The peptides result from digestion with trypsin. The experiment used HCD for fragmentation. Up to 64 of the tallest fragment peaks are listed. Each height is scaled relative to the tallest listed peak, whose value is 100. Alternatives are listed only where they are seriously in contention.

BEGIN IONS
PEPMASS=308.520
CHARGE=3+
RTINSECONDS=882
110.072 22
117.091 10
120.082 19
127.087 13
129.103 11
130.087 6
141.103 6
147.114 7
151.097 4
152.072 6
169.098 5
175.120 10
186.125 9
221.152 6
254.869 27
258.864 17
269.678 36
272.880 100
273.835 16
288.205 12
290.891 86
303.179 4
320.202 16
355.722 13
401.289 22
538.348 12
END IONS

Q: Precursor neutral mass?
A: (m/z − 1.00728) × 3 = 922.538 Da.

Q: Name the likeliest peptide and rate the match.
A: NVATHLIR
Certainty: 0.99

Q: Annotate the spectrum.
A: [(110.072, "imm(H)"), (175.120, "y1"), (186.125, "a2"), (269.678, "y4(2+)"), (288.205, "y2"), (320.202, "y5(2+)"), (355.722, "y6(2+)"), (401.289, "y3"), (538.348, "y4")]

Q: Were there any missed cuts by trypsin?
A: No, none.

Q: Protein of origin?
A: [Pyruvate dehydrogenase [acetyl-transferring]]-phosphatase 1, mitochondrial (PTC5, Q12511), residues 499 to 506.

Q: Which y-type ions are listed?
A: y1, y2, y3, y4, y5 and y6.

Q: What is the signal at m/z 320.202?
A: m/z 320.202 is identified as y5(2+), representing the last 5 residues (THLIR), charge 2+.